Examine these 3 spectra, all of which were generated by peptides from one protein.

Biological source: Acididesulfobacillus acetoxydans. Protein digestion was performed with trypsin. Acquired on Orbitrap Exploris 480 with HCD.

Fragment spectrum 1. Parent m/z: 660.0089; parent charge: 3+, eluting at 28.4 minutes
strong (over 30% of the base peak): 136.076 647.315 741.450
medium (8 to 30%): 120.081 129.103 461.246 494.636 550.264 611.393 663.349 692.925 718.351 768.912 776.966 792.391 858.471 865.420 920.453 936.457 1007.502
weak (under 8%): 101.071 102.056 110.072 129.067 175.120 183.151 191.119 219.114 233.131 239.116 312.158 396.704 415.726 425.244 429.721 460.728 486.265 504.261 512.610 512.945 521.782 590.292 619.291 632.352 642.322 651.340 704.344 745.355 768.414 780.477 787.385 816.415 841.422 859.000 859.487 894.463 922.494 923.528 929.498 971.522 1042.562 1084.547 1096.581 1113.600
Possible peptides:
  GSKTEQNLLAAFAGESQAR (confident)
Fragment assignments: 647.315: y6 | 718.351: y7 | 120.081: Imm-F | 865.420: y8 | 1007.502: y10 | 936.457: y9 | 461.246: y4 | 175.120: y1 | 1113.600: b11 | 429.721: b8^2 | 745.355: b7 | 101.071: Imm-Q | 102.056: Imm-E | 590.292: y5 | 521.782: b10^2 | 1042.562: b10 | 486.265: b9^2 | 971.522: b9 | 1096.581: b11-NH3

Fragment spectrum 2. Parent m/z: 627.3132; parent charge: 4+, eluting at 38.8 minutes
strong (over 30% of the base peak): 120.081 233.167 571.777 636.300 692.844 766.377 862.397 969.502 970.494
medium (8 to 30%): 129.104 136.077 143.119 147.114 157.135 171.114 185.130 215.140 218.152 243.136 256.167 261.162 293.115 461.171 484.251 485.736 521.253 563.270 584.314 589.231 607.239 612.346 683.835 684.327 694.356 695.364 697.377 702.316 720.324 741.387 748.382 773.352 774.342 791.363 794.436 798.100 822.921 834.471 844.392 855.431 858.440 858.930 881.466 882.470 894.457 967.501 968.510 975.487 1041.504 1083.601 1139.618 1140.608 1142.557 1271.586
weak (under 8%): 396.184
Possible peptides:
  EGYEQLAALFLETADNEKEHAK (confident)
Fragment assignments: 120.081: Imm-F | 636.300: y11^2 | 766.377: y13^2 | 692.844: y12^2 | 571.777: y10^2 | 233.167: internal-LF-CO | 862.397: b8 | 1142.557: y10 | 521.253: y9^2 | 136.077: Imm-Y | 822.921: y14^2 | 858.440: y15^2 | 218.152: y2 | 791.363: b7 | 975.487: b9 | 773.352: b7-H2O | 702.316: b6-H2O | 261.162: internal-LF | 1271.586: y11 | 129.104: y1-H2O | 243.136: internal-LE | 607.239: b5 | 684.327: y12-NH3^2 | 855.431: y7 | 147.114: y1 | 589.231: b5-H2O | 1041.504: y9 | 157.135: internal-LA-CO | 720.324: b6 | 185.130: internal-LA | 683.835: y12-H2O^2 | 612.346: y5 | 741.387: y6 | 484.251: y4 | 844.392: b8-H2O | 215.140: internal-LE-CO | 485.736: y8^2 | 774.342: b7-NH3 | 563.270: y10-NH3^2 | 293.115: internal-YE | 256.167: internal-LAA | 461.171: b4-H2O

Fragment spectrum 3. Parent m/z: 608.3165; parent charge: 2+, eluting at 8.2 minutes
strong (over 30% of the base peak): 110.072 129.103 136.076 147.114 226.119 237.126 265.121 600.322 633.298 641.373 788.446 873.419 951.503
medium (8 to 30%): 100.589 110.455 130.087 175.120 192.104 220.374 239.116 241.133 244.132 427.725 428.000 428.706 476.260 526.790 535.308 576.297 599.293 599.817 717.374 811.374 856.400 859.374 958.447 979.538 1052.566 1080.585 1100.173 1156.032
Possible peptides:
  YTYFASHAKK (confident)
Fragment assignments: 136.076: Imm-Y | 951.503: y8 | 237.126: a2 | 788.446: y7 | 147.114: y1 | 129.103: y1-H2O | 641.373: y6 | 110.072: Imm-H | 265.121: b2 | 476.260: y8^2 | 130.087: y1-NH3 | 526.790: y9^2 | 1052.566: y9

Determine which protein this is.
Ferritin- like diiron domain protein (DEACI_0923, A0A8S0WWG6).

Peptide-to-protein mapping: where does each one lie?
GSKTEQNLLAAFAGESQAR (5-23), YTYFASHAKK (26-35), EGYEQLAALFLETADNEKEHAK (36-57).

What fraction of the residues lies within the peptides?
Out of 177 residues, 51; that is 29%.